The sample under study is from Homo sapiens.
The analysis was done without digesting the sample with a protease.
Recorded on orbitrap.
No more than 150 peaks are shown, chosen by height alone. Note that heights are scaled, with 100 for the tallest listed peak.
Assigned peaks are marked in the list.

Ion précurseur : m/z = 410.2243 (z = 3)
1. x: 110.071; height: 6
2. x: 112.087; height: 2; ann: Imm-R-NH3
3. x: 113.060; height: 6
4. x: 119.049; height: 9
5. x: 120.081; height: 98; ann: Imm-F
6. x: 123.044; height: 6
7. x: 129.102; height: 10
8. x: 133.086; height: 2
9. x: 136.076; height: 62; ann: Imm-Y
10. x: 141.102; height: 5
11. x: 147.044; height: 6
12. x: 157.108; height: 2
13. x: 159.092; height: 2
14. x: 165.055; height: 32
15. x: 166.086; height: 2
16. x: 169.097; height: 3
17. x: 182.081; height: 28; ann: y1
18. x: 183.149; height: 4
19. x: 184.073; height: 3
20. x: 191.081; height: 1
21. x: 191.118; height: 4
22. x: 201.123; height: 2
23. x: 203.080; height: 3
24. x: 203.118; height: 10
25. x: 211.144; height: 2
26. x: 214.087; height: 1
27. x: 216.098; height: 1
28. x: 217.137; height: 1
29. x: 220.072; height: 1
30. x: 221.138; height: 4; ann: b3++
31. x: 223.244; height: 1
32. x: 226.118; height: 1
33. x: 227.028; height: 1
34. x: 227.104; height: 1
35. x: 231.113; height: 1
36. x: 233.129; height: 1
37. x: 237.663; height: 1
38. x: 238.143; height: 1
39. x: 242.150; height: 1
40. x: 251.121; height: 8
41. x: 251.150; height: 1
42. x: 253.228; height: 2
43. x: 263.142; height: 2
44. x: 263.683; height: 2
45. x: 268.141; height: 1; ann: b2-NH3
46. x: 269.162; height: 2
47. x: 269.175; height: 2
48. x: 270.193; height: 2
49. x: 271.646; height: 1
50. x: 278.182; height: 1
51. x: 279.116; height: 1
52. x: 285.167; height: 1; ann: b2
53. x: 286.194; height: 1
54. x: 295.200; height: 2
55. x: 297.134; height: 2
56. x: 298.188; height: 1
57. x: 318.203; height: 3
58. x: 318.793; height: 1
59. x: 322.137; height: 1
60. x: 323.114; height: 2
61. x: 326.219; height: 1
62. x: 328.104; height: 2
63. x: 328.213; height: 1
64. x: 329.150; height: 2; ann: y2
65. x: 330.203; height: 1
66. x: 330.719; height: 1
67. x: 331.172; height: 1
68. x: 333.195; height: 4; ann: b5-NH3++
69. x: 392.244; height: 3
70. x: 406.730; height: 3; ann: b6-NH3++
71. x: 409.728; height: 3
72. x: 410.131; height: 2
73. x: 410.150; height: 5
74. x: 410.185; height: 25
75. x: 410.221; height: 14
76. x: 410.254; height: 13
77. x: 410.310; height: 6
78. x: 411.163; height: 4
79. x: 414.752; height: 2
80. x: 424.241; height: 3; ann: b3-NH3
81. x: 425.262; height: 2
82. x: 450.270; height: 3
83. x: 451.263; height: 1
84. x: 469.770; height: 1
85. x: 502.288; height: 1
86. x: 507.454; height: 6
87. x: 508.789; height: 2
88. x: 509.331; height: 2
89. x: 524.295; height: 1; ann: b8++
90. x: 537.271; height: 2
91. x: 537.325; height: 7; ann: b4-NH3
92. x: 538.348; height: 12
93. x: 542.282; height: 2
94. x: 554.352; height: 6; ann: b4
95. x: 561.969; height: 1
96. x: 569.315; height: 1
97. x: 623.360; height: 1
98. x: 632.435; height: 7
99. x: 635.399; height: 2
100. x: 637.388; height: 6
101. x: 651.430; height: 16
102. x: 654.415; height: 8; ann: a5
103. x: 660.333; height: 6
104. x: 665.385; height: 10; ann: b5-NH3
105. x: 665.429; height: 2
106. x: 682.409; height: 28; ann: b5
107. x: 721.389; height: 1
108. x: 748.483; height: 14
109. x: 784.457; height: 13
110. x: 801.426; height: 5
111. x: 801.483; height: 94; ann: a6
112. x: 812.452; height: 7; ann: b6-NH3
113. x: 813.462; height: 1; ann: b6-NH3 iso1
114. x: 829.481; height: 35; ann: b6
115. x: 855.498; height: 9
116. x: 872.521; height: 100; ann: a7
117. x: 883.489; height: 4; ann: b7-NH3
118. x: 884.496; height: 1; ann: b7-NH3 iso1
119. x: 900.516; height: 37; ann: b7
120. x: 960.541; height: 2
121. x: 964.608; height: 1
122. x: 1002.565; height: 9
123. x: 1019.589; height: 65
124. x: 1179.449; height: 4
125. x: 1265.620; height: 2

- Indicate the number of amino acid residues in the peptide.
  The peptide is 9 residues long.

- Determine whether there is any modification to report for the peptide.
  No, none.

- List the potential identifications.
  RQRLQFAFY - firm

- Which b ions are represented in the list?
  b2, b3, b4, b5, b6, b7 and b8.